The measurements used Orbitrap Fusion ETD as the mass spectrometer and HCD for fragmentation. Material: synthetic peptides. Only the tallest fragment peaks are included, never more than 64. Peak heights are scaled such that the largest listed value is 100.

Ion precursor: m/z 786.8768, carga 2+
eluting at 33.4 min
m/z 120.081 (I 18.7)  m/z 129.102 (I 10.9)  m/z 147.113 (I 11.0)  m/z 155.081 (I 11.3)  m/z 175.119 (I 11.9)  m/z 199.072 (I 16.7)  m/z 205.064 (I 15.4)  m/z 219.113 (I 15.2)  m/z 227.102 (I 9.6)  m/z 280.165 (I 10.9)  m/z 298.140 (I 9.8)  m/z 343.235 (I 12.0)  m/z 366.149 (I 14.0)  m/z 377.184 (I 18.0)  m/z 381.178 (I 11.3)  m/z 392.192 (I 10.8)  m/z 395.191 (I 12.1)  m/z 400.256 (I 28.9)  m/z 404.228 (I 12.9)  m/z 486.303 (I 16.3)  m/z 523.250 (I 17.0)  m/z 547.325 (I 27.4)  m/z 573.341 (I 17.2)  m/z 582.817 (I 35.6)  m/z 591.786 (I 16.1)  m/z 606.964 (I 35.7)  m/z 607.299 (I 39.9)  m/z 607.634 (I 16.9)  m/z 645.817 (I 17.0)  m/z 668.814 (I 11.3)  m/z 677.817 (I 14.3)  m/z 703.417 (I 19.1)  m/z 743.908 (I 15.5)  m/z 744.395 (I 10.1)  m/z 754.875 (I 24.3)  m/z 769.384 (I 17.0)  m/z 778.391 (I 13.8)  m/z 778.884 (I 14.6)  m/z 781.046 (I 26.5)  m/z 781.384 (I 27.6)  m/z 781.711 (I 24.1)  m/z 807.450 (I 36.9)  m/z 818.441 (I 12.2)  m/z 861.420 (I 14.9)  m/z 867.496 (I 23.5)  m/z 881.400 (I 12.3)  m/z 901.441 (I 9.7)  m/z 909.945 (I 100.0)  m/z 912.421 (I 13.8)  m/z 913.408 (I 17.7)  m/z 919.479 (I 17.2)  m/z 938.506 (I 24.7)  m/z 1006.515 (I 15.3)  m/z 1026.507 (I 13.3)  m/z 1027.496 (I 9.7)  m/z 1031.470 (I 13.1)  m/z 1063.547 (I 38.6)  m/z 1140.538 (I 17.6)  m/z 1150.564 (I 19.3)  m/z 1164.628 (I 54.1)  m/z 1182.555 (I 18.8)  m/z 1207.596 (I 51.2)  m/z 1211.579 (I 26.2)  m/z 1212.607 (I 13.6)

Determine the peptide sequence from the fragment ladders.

The precursor is at m/z 786.8768, its charge is 2+, and its neutral mass is 1571.739 Da.

The y ions, taken from the C-terminus, build up from water plus a proton (19.018):
y1 147.113: +128.095 = K
y3 343.235: +196.122 = tentatively P + V, order unknown
y4 400.256: +57.021 = G
y5 547.325: +147.069 = F
y? 703.417: +156.092 = tentatively R, or G + V, order unknown
y? 818.441: +115.024 = D
y? 919.479: +101.038 = T
y? 1006.515: +87.036 = S
y? 1063.547: +57.032 = G
y? 1150.564: +87.017 = S
y? 1207.596: +57.032 = G
Whole peptide (MH+) minus the last y ion: 365.15 = a gap, left open

From the N-terminus, the b series, with one proton (1.007) as its origin:
b2 219.113: +218.106 = tentatively A + F, order unknown
b3 366.149: +147.036 = M(+15.99)

These singly charged ions give only part of the sequence: <gap 218.106>M(+15.99)GSGSTD<gap 156.092>FG<gap 196.122>K.

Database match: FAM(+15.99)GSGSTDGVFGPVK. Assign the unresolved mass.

218.106: FA, 218.106 by calculation
156.092: GV, 156.090 by calculation
196.122: PV, 196.121 by calculation
Whole peptide: calculated 1571.729 Da, measured 1571.739.

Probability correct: 99%
Peaks accounted for: 120.081 imm F, 129.102 y1-H2O, 147.113 y1, 219.113 b2, 343.235 y3, 366.149 b3, 400.256 y4, 547.325 y5, 645.817 y14-CH4SO 2+, 668.814 y14-H2O 2+, 677.817 y14 2+, 703.417 y7, 754.875 precursor-CH4SO 2+, 818.441 y8, 919.479 y9, 1006.515 y10, 1063.547 y11, 1150.564 y12, 1207.596 y13